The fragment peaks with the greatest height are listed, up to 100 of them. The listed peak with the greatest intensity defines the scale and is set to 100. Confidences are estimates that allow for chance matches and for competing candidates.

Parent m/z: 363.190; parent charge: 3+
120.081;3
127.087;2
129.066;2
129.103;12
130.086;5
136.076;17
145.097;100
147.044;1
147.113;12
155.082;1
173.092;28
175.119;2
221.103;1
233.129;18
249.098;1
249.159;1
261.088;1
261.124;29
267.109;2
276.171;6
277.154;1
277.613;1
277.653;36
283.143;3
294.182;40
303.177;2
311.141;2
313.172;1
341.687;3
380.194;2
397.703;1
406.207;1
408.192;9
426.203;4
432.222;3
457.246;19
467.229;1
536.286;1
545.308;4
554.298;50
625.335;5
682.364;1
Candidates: {"YLEHLEAGR": 0.90}
Formula: C48H74N14O15
Bonds covered: 6 of 8
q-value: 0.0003
Precursor neutral mass: 1086.548 Da
Residues whose order the peaks leave open: Y1-L2, A7-G8
Assigned peaks:
immonium Y: 136.076
y5: 545.308
y6^2: 341.687
y4: 432.222
y3: 303.177
y1: 175.119
a2: 249.159
y7^2: 406.207
b2: 277.154
y6: 682.364

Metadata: Organism(s): Bombyx mori. The proteins underwent trypsin digestion. MS/MS on Orbitrap Exploris 480, fragmentation by HCD.